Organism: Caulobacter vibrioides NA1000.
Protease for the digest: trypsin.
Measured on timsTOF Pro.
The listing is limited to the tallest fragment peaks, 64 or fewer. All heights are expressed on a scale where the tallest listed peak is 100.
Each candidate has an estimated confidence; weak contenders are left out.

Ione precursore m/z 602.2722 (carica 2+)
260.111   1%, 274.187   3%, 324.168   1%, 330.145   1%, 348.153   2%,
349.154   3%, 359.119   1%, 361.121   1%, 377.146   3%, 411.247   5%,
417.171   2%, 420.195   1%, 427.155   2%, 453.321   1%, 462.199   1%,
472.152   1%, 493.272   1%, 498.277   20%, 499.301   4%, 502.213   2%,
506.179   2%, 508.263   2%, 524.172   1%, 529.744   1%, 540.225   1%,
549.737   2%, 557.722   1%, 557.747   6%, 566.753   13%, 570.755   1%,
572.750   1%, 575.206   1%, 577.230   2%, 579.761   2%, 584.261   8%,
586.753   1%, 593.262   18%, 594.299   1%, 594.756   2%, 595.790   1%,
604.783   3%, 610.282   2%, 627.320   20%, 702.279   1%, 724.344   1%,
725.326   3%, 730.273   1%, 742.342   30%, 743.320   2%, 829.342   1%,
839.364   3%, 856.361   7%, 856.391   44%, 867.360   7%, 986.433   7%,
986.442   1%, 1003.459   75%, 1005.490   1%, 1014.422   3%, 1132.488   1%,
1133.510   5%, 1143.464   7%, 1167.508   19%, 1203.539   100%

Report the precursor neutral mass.
In daltons, 1202.530, from (m/z − 1.00728) × 2.

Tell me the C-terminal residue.
Arginine, written R.

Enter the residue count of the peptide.
10 amino acid residues.

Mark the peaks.
y2 (274.187), y3 (411.247), y4 (498.277), y5 (627.320), y6 (742.342), y7 (856.391), y8 (1003.459), y9 (1132.488), y9++ (566.753), b3 (348.153), b4 (462.199), b5 (577.230), y6-H2O (724.344), y6-NH3 (725.326), y7-NH3 (839.364), y8-NH3 (986.433), y9-H2O++ (557.747), b3-H2O (330.145), precursor-H2O++ (593.262), precursor (1203.539), SHV internal (324.168), NDE internal (359.119), FND internal (377.146)

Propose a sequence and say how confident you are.
1. AEFNDESHVR	very high

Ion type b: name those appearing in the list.
b3, b4 and b5.

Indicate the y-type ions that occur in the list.
y2, y3, y4, y5, y6, y7, y8 and y9.